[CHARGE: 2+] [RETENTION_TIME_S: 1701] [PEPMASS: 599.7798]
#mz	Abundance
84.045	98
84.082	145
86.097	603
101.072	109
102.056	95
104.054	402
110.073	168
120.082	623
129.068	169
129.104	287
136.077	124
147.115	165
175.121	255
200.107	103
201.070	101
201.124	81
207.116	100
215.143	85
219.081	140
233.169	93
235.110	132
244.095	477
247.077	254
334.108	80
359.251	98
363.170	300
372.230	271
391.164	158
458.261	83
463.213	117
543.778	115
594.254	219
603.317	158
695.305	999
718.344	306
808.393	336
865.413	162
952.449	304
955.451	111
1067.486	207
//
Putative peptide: AGDFITMQC[+57.0215]R
Probability correct: 0.99
Also possible: none
Modifications: carbamidomethylation on C9
Theoretical neutral mass: 1197.5271 Da
Explained intensity: 57%
Bond coverage: 7 of 9
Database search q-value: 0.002
From protein: Actin-like protein 6A (ACTL6A, O96019)
Measured neutral mass: 1197.545 Da
Cleavage: one end was not made by the enzyme
Residues whose order the peaks leave open: A1-G2, Q8-C9
Assignments: 695.305 -> y5; 120.082 -> Imm-F; 86.097 -> Imm-L/I; 244.095 -> b3; 104.054 -> Imm-M; 808.393 -> y6; 363.170 -> a4; 175.121 -> y1; 594.254 -> y4; 129.068 -> b2; 391.164 -> b4; 463.213 -> y3; 955.451 -> y7; 101.072 -> a2; 84.045 -> Imm-Q-NH3; 215.143 -> int. IT

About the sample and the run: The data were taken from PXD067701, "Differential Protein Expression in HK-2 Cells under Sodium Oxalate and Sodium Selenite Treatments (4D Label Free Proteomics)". The sample originates from Homo sapiens. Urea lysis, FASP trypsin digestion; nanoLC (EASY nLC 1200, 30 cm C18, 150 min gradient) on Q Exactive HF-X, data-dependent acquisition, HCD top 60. Digestion: trypsin. Fragmented by HCD.